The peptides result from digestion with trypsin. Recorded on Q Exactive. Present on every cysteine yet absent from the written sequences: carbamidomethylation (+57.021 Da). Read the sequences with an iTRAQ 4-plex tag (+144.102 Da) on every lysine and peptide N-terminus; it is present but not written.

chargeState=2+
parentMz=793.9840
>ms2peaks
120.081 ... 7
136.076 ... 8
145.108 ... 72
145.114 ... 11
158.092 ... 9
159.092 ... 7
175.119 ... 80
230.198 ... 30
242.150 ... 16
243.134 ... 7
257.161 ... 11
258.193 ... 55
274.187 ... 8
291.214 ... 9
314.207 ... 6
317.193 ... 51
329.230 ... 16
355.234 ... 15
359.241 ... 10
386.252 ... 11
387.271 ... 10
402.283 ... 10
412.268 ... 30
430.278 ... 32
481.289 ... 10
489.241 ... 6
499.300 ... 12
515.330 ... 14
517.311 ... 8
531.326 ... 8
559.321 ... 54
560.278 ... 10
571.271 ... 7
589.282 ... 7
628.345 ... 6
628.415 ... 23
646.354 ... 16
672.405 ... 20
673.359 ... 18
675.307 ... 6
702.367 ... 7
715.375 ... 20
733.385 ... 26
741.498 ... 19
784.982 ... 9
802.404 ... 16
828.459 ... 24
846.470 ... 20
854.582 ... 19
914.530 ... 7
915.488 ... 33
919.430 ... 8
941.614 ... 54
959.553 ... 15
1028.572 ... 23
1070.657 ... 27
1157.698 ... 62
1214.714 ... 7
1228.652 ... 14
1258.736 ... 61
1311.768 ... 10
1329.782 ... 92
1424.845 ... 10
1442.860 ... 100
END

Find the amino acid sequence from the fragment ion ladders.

Given a precursor m/z of 793.9840 and a charge of 2+, the neutral mass equals 1585.953 Da.

y series (read from the C-terminus; start 19.018, water plus a proton):
y1 175.119: +156.101 = R
y2 274.187: +99.068 = V
y3 387.271: +113.084 = L/I
y4 515.330: +128.059 = Q
y5 628.415: +113.085 = L/I
y6 741.498: +113.083 = L/I
y7 854.582: +113.084 = L/I
y8 941.614: +87.032 = S
y9 1070.657: +129.043 = E
y10 1157.698: +87.041 = S
y11 1258.736: +101.038 = T
y12 1329.782: +71.046 = A
From the final y ion to the full peptide (MH+): 257.18 = L/I with the terminal +144.10

b ions: N-terminus first, starting mass one proton (1.007):
b1 258.193: +257.186 = L/I with the terminal +144.10
b2 329.230: +71.037 = A
b3 430.278: +101.048 = T
b4 517.311: +87.033 = S
b5 646.354: +129.043 = E
b6 733.385: +87.031 = S
b7 846.470: +113.085 = L/I
b8 959.553: +113.083 = L/I

The peptide that matches is LATSESLILQLVR, with a calculated mass of 1585.952 Da. The mass differences alone cannot distinguish L from I.

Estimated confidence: 0.99
Ions assigned: 175.119 y1; 274.187 y2; 387.271 y3; 515.330 y4; 628.415 y5; 741.498 y6; 854.582 y7; 941.614 y8; 1070.657 y9; 1157.698 y10; 1258.736 y11; 1329.782 y12; 258.193 b1; 329.230 b2; 430.278 b3; 517.311 b4; 646.354 b5; 733.385 b6; 846.470 b7; 959.553 b8; 158.092 y1-NH3; 257.161 y2-NH3; 1311.768 y12-H2O; 412.268 b3-H2O; 499.300 b4-H2O; 628.345 b5-H2O; 715.375 b6-H2O; 828.459 b7-H2O; 230.198 a1; 402.283 a3; 784.982 prec-H2O 2+; 242.150 internal LQ; 314.207 internal SLI; 355.234 internal ILQ; 145.108 cleaved tag